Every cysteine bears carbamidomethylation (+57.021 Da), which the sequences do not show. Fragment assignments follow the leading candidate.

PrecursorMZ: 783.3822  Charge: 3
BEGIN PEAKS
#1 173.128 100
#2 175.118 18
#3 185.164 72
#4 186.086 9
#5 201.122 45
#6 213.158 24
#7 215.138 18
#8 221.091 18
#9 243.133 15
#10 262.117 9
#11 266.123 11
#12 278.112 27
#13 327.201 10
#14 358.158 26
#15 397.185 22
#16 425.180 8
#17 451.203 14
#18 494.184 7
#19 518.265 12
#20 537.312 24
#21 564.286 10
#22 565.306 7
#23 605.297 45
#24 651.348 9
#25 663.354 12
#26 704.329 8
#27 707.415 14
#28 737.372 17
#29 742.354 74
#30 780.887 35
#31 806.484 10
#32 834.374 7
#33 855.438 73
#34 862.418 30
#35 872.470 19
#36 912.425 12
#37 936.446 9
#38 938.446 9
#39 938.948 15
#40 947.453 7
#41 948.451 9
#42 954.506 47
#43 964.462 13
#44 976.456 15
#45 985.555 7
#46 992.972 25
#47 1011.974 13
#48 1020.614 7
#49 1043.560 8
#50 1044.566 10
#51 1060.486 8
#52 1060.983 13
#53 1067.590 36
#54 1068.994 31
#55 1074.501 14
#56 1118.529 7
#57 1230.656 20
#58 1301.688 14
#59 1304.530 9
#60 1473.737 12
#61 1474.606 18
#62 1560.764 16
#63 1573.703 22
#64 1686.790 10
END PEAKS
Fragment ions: 175.118: y1, 518.265: y4, 605.297: y5, 742.354: y6, 855.438: y7, 954.506: y8, 1067.590: y9, 1230.656: y10, 1301.688: y11, 651.348: y11++, 1473.737: y13, 737.372: y13++, 1560.764: y14, 780.887: y14++, 862.418: y15++, 964.462: y17++, 992.972: y18++, 1074.501: y19++, 201.122: b2, 173.128: a2, 185.164: internal-LV-CO, 213.158: internal-LV, 221.091: internal-YG, 262.117: internal-GGF, 278.112: internal-YGG, 425.180: internal-YGGF
Sequence: SLYGGFYSGDAYLVLHSTQNR [0.99]
Modifications: none
Calculated mass: 2347.1233 Da
Precursor error: +0.6 ppm
Share of listed intensity explained: 63%
From protein: Gelsolin (GSN, A0A671U3D8)
Location: 85-105
Protein's organism: Sparus aurata
Measured neutral mass: 2347.125 Da
Residues the ladder does not order: S1-L2, G5-F6, G9-D10, T18-N20

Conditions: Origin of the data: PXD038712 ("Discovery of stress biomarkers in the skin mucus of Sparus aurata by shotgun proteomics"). Sample origin: Sparus aurata. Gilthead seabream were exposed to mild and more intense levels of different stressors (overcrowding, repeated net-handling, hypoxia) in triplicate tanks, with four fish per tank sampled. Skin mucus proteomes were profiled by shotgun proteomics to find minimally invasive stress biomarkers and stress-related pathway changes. Conditions of this sample: material: skin mucus; treatment: hypoxia. Cleavage enzyme: trypsin. Acquisition was done on Q Exactive.